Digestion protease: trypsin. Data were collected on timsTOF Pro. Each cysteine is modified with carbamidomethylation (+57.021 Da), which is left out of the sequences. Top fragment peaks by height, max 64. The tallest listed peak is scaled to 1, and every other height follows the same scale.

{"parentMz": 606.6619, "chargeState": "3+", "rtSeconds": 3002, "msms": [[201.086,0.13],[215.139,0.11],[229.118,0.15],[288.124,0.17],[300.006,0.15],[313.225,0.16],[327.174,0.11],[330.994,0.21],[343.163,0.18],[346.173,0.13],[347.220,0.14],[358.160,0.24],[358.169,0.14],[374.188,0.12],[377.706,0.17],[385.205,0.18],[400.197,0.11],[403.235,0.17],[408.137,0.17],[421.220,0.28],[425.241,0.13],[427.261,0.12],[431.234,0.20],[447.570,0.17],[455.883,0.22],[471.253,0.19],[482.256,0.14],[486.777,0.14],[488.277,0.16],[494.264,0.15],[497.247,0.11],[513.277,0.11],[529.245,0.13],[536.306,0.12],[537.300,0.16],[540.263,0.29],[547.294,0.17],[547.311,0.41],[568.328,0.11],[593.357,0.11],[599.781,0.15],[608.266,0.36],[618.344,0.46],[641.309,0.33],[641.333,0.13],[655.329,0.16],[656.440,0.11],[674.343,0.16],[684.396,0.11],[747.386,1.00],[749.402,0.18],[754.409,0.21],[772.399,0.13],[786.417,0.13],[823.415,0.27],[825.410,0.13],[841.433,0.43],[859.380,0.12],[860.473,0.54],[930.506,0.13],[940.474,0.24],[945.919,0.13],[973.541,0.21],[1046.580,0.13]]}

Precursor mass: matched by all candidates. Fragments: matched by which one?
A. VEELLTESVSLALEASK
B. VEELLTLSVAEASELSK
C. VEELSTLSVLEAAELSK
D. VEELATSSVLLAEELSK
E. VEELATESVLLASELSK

It's C: VEELSTLSVLEAAELSK. Matched b and y fragment ions: 5 for A, 3 for B, 8 for C, 3 for D and 3 for E.

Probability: 99%
Explained peaks:
m/z 229.118: b2
m/z 358.160: b3
m/z 385.205: int. LEAA
m/z 540.263: b5-H2O
m/z 547.311: y5
m/z 618.344: y6
m/z 641.309: b6-H2O
m/z 747.386: y7
m/z 754.409: b7-H2O
m/z 772.399: b7
m/z 786.417: y15-H2O++
m/z 841.433: b8-H2O
m/z 860.473: y8
m/z 1046.580: y10